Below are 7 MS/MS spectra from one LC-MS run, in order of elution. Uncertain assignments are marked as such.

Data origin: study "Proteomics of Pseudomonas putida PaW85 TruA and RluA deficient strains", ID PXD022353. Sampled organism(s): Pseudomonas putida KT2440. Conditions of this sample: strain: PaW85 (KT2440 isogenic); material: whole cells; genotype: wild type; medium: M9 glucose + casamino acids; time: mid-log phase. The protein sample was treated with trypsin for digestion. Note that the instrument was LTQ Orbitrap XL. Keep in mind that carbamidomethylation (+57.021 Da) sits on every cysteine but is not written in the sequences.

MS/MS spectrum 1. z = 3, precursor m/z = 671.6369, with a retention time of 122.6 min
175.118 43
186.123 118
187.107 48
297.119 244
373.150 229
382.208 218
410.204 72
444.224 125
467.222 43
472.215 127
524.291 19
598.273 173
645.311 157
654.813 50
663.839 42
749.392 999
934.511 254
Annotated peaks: 175.12 y1 +R, 645.31 y6, 598.27 y11++, 654.81 y12++ +I
Ranking:
1) ICDEWIGPVCHPAACAR selected as M+1	90%
Molecular formula: C85H130N26O25S3
Intensity explained: 14%
From protein: Transcriptional regulator, LysR family (PP_0698, Q88Q00)

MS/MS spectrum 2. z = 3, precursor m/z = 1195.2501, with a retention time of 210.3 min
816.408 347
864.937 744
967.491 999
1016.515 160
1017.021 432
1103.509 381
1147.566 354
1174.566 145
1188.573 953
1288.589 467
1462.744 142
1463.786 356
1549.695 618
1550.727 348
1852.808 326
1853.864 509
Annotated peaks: 816.41 y8, 1103.51 y11 +GTE, 1288.59 y13 +NA, 1549.70 y15 +NF, 864.94 b16++, 1016.52 b19++ +GFV, 1188.57 p-NH3+++, 1017.02 b19++ isotope
Ranking:
1) VRLGAYIGEGTTIMHEGFVNFNAGTEGPGMIEGR selected as M+3	60%

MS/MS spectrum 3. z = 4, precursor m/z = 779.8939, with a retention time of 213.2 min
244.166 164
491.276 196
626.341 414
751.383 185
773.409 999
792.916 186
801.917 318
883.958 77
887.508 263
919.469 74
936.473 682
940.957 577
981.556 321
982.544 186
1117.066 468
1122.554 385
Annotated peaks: 887.51 y7, 751.38 y14++, 801.92 y15++ +T, 940.96 y17++ +DY, 936.47 b8, 1122.55 b9 +W, 792.92 y15-H2O++
Ranking:
1) QIHLVSEEWLDYTNADGTGVAWDVLRK selected as M+1	60%

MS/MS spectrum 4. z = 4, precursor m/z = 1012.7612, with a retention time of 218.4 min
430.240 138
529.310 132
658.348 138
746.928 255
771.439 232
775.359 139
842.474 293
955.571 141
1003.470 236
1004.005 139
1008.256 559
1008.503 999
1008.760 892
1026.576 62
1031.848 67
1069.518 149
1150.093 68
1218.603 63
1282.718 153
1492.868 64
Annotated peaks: 430.24 y4, 529.31 y5 +V, 658.35 y6 +E, 771.44 y7 +I, 842.47 y8 +A, 955.57 y9 +L, 1026.58 y10 +A, 1282.72 y13 +GQA, 1492.87 y15 +PL, 746.93 y15++, 1008.26 p-NH3++++, 1008.50 p-NH3++++ isotope, 1008.76 p-NH3++++ 2nd isotope
Ranking:
1) QHFADRFGDLPGTAVHFFDASTHPLGQAALAIEVPSAR selected as M+1	60%

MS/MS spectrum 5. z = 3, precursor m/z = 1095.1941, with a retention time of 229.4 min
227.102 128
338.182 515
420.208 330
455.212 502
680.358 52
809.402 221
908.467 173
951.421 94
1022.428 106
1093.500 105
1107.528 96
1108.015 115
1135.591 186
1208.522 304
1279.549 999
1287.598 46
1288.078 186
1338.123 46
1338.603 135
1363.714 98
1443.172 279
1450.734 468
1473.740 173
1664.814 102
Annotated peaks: 420.21 y4, 680.36 y6 +FI, 809.40 y7 +E, 908.47 y8 +V, 1135.59 y10 +NL, 1363.71 y12 +DL, 1450.73 y13 +S, 1664.81 y15 +DV, 951.42 b9, 1093.50 b11 +AA, 1208.52 b12 +D, 1279.55 b13 +A, 227.10 internal-PE, 455.21 internal-PELD
Ranking:
1) ADAVEHAEQAADAPELDVSDLNLVEFIGSEK selected as M+1	90%
Molecular formula: C141H220N36O54
Intensity explained: 69%
From protein: Glycine-betaine dioxygenase subunit (gbcB, Q88R18)

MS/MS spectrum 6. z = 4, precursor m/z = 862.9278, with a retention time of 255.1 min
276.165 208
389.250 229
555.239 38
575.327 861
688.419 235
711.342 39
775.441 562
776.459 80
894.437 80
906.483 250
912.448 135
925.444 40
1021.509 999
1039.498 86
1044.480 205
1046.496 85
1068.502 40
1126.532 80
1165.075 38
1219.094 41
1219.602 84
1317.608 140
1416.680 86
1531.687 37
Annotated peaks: 276.17 y2 +TR, 389.25 y3 +L, 575.33 y4 +W, 688.42 y5 +L, 775.44 y6 +S, 906.48 y7 +M, 1021.51 y8 +D, 1219.09 y20++, 912.45 b8, 1126.53 b10 +VD, 894.44 b8-H2O, 555.24 internal-PDLND, 1219.60 y20++ isotope
Ranking:
1) TTGTYFQLVDYSQIRPDLNDVDMSLWLTR selected as M+1	90%
Molecular formula: C154H235N39O49S
Intensity explained: 81%
From protein: Methionine/glutamine aminotransferase (PP_0858, Q88PJ2)

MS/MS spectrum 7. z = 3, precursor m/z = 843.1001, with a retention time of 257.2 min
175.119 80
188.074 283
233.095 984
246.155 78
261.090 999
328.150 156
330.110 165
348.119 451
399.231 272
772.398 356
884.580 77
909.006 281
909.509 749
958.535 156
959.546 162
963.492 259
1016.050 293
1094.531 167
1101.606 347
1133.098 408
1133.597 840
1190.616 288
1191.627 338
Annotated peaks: 884.58 y8, 909.01 y17++, 958.54 y18++ +V, 1016.05 y19++ +D, 1133.10 y21++ +SF, 261.09 b2 +ME, 348.12 b3 +S, 330.11 b3-H2O, 233.10 a2, 909.51 y17++ isotope, 1133.60 y21++ isotope
Ranking:
1) MESFDVDTGGKDLM[+15.9949]VLDVLALIK selected as M+2	90%
Molecular formula: C111H185N25O37S2
Intensity explained: 66%
From protein: Succinate dehydrogenase iron-sulfur subunit (sdhB, Q88FA8)